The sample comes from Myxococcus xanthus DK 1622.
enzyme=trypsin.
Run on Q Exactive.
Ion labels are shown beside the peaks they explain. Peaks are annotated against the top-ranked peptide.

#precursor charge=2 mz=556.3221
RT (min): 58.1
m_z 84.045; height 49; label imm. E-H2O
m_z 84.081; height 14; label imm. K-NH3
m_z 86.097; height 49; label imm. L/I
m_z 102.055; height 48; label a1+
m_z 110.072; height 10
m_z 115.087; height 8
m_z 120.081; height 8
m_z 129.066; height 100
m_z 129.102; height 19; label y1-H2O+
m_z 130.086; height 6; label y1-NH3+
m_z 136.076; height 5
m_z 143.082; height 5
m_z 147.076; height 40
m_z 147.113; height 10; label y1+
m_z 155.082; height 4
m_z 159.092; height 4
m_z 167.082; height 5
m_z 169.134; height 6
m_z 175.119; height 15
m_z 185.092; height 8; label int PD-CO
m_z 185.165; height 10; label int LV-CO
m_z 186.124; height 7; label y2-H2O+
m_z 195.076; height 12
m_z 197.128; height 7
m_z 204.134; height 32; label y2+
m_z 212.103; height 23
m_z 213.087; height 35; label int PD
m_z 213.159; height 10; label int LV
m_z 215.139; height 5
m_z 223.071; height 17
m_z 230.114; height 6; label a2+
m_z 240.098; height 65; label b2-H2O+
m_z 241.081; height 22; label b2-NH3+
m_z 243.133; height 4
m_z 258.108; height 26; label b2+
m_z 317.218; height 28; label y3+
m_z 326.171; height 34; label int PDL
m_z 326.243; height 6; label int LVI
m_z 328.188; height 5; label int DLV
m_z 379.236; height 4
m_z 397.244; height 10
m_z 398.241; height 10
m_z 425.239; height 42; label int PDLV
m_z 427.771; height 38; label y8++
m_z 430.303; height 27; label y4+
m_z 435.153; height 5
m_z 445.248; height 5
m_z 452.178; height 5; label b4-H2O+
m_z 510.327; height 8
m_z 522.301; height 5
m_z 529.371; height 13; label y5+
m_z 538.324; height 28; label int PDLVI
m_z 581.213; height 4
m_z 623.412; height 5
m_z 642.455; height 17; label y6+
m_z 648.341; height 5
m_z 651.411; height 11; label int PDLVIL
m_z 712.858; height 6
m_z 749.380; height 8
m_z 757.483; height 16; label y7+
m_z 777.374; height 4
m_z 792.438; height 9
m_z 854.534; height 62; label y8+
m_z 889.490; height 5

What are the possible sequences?
EQPDLVILGK
Reliability: 99%
Not ruled out: -

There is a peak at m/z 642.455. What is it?
The signal at m/z 642.455 is annotated y6+: the last 6 residues (LVILGK), charge 1+.

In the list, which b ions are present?
b2.